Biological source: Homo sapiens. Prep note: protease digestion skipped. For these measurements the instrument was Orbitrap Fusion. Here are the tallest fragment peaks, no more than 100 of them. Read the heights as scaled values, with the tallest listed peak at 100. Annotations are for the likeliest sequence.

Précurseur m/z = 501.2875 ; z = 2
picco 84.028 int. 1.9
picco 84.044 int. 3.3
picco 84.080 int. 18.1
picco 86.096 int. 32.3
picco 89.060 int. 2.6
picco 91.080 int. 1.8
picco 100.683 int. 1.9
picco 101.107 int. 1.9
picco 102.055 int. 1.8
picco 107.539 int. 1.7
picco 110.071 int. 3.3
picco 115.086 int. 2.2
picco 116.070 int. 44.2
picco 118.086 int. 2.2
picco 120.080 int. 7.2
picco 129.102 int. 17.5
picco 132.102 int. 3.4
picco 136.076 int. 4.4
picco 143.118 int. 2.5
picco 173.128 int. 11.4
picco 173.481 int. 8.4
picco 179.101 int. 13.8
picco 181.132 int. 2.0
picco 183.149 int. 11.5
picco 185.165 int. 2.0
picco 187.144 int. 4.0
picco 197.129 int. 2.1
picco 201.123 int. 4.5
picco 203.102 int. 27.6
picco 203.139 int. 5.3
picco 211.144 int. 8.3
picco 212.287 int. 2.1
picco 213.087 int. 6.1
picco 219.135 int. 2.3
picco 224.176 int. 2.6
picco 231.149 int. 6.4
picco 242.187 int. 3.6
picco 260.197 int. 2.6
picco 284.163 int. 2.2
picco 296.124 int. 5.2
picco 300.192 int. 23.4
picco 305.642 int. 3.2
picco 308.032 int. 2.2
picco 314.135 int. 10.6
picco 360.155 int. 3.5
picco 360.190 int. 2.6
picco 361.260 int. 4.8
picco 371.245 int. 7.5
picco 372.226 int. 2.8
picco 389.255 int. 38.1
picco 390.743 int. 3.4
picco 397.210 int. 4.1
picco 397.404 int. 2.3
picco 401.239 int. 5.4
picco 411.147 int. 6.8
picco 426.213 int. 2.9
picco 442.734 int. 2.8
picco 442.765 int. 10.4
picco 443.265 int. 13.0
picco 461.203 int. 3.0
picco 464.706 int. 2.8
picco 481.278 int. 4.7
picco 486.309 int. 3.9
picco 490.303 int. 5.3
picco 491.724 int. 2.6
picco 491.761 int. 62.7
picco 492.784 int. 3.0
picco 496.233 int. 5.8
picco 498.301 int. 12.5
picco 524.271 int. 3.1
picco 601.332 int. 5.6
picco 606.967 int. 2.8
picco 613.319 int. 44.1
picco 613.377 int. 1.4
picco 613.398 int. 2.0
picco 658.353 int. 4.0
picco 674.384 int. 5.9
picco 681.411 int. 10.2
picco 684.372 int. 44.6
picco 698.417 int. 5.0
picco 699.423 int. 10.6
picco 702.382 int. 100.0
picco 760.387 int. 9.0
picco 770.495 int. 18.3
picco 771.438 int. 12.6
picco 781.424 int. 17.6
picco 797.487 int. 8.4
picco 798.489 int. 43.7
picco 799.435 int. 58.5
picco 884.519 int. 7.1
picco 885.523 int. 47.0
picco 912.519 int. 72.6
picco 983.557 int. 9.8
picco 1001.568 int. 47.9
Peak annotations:
y2 +LA 203.139
y3 +P 300.192
y4 +T 401.239
y6 +PD 613.319
y7 +F 760.387
b2 +KL 242.187
b3 +F 389.255
b4 +P 486.309
b5 +D 601.332
b6 +T 702.382
b7 +P 799.435
b8 +L 912.519
b2-H2O 224.176
b3-H2O 371.245
b3-NH3 372.226
b6-H2O 684.372
b7-H2O 781.424
a1 101.107
a3 361.260
a6 674.384
a7 771.438
parent 1001.568
PL-CO internal 183.149
PL internal 211.144
PD internal 213.087
PDT-H2O internal 296.124
PDT internal 314.135
FPD internal 360.155
FPDT internal 461.203
PDTPL internal 524.271
immonium K-NH3 84.080
immonium L/I 86.096
immonium F 120.080
Peptide: KLFPDTPLA, probability 99%
Modifications: none | Chemical formula: C48H76N10O13 | Precursor mass error: +1.1 ppm | Intensity explained: 55% | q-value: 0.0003 | Protein match: Interleukin enhancer-binding factor 3 (ILF3, Q12906) | Protein positions: 587-595 | Taxon: Homo sapiens | Neutral mass: 1000.560 Da | Order not fixed by the main ion series: K1-L2
Looks chimeric with: RLLDISVSP/2 at m/z 500.30, with y1 116.070, y2 203.102, b4 498.301, b6 698.417, b7 797.487, b8 884.519